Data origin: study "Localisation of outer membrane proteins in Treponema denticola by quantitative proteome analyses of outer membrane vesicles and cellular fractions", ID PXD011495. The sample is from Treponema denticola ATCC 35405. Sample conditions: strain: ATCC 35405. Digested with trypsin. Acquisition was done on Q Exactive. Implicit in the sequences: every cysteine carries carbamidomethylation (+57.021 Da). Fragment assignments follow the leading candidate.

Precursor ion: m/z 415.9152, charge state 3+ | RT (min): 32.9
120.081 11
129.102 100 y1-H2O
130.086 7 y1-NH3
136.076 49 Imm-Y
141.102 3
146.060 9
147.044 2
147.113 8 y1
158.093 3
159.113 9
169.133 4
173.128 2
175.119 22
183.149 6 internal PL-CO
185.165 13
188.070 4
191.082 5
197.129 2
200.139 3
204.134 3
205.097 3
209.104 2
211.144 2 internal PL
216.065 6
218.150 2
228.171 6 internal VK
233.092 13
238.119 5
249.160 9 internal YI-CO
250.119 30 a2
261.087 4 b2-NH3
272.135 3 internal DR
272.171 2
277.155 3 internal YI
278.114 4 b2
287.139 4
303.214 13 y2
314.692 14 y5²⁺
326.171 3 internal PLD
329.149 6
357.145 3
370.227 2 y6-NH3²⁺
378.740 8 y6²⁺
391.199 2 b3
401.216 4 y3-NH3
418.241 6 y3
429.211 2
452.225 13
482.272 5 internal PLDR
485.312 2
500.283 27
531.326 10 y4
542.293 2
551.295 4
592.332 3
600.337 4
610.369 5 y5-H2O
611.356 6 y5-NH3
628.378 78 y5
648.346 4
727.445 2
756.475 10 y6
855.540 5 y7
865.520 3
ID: NYIVKPLDRK (firm)
PTMs: none | Error: -0.3 ppm | Backbone bonds with an ion: 8 of 9 | Protein: Chemotaxis protein CheY (cheY, F7IVK6) | Location: 124-133